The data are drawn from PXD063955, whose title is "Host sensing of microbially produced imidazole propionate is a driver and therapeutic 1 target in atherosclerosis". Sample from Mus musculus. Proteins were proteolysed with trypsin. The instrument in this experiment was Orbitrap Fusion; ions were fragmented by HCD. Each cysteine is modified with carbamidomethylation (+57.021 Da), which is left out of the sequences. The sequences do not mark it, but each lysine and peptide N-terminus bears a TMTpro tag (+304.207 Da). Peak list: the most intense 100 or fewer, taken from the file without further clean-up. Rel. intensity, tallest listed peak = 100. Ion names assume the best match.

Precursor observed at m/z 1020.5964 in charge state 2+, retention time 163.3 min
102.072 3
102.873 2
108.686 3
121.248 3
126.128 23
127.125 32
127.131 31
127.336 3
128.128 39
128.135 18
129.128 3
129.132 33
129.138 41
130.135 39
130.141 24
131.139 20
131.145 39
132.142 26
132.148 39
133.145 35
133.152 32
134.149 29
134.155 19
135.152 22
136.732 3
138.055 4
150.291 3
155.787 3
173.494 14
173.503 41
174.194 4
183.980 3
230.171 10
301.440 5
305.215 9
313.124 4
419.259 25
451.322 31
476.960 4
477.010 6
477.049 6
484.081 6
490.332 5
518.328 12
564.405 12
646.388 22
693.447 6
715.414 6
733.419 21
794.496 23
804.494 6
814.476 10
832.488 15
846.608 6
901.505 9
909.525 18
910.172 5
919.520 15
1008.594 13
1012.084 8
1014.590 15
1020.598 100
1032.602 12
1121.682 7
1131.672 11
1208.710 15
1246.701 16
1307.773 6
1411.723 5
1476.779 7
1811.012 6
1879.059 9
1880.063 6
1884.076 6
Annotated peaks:
ion	m/z
y1+	451.32
y2+	564.41
y3+	693.45
y4+	794.50
y5+	909.53
y6+	1008.59
y7+	1121.68
y8+	1208.71
y9+	1307.77
b1+	419.26
b2+	518.33
b3+	646.39
b4+	733.42
b5+	832.49
b6+	919.52
b7+	1032.60
b8+	1131.67
b9+	1246.70
b11+	1476.78
b4-H2O+	715.41
b5-H2O+	814.48
b6-H2O+	901.51
b7-H2O+	1014.59
a2+	490.33
a5+	804.49
prec-NH3++	1012.08
prec++	1020.60
cleaved tag	305.22
tag reporter	126.13
tag reporter	127.13
tag reporter	127.13
tag reporter	128.13
tag reporter	128.14
tag reporter	129.13
tag reporter	129.13
tag reporter	129.14
tag reporter	130.14
tag reporter	130.14
tag reporter	131.14
tag reporter	131.15
tag reporter	132.14
tag reporter	132.15
tag reporter	133.15
tag reporter	133.15
tag reporter	134.15
tag reporter	134.16
tag reporter	135.15
Putative IDs: {"NVQSVSIVDTELK": "99%"}
Formula: C77[13C]14H156N18[15N]4O29 | Share of listed intensity explained: 85% | Cleavages seen: 12 of 12 | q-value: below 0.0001 | Observed mass: 2039.178 Da | Order taken from the database: none